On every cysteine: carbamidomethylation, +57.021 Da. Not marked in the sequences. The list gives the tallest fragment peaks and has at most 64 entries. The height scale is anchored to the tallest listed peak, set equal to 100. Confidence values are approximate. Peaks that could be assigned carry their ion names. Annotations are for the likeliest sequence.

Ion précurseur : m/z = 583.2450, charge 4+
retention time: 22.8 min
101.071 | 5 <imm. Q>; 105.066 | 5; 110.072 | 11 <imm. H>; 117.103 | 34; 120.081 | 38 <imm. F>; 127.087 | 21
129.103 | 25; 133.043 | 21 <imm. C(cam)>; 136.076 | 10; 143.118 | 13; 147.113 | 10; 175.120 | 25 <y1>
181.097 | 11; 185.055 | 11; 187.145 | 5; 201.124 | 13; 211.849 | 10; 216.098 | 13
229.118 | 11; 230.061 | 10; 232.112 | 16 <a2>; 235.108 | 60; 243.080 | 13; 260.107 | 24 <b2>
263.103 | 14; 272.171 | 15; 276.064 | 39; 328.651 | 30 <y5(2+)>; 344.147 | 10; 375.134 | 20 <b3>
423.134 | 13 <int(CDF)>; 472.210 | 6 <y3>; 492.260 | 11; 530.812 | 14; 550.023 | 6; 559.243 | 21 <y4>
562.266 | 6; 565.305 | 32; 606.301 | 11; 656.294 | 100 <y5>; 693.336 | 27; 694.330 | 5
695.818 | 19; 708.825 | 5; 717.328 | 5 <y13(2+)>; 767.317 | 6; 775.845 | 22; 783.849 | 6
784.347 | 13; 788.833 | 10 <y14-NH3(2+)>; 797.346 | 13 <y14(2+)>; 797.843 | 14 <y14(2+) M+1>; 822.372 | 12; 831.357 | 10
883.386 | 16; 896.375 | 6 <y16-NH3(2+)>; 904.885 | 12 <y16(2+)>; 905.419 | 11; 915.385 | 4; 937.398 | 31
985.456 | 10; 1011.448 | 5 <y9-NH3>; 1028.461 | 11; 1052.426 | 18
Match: VCDFSQCGPNHGSGK(carb)PSCHR
Assignment confidence: 75%
Runners-up: none found

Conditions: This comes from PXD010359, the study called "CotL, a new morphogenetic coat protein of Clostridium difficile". Sample source (organism): Clostridioides difficile 630. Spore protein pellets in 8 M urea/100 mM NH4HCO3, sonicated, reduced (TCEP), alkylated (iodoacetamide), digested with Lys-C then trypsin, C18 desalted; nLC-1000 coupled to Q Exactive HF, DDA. The digest was prepared with trypsin. For these measurements the instrument was Q Exactive HF and fragmentation was done by HCD.